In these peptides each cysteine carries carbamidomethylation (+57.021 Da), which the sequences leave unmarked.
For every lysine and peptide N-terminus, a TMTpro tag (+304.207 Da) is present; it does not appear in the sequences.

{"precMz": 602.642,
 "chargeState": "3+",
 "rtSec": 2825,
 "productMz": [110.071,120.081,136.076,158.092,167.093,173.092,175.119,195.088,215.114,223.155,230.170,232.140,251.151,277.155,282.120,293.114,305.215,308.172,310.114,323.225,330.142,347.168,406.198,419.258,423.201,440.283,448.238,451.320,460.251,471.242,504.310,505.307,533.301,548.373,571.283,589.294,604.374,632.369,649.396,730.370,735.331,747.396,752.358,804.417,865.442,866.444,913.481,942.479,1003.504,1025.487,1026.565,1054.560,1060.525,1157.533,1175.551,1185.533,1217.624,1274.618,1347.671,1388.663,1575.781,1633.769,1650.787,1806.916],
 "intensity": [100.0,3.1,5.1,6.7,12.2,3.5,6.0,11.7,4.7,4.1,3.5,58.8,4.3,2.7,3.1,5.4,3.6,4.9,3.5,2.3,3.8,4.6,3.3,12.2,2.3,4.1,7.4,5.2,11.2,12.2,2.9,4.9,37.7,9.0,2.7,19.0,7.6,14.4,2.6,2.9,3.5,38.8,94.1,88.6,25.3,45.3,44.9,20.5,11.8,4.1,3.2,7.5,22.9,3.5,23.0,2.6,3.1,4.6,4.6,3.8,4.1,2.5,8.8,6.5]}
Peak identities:
110.071 Imm-H
136.076 Imm-Y
158.092 y1-NH3+
167.093 internal GH-CO
175.119 y1+
195.088 internal GH
215.114 y2-NH3+
223.155 internal HL-CO
232.140 y2+
251.151 internal HL
277.155 internal LY
293.114 internal YE
305.215 tag ion
308.172 internal GHL
310.114 internal DGH
330.142 y3-NH3+
347.168 y3+
406.198 internal LYE
419.258 b1+
423.201 internal DGHL
460.251 y4+
471.242 b6++
505.307 a2+
533.301 b2+
571.283 y5-H2O+
589.294 y5+
604.374 a3+
632.369 b3+
735.331 y6-NH3+
747.396 b4+
752.358 y6+
804.417 b5+
865.442 y7+
1026.565 a7+
1054.560 b7+
1217.624 b8+
Hits: {"NNVDGHLYELDGR": "99%"}
Modifications: only the fixed ones | Monoisotopic mass: 1804.9029 Da | Intensity explained: 71% | Bond coverage: 12 of 12 | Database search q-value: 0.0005 | Protein match: Ubiquitin carboxyl-terminal hydrolase isozyme L1 (Uchl1, Q00981) | Position in protein: 166-178 | Neutral mass: 1804.904 Da | Specificity: one end was not made by the enzyme

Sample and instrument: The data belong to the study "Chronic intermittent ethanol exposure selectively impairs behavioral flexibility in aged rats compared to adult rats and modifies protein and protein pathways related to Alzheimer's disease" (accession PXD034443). The sample derives from Rattus norvegicus. Recorded for this sample: material: hippocampus; time: young adult (8 weeks old at start); tmt mix: ethanol gavage and water gavage rats; fraction: 11. Enzymatic digestion was performed using trypsin. MS instrument: Q Exactive HF.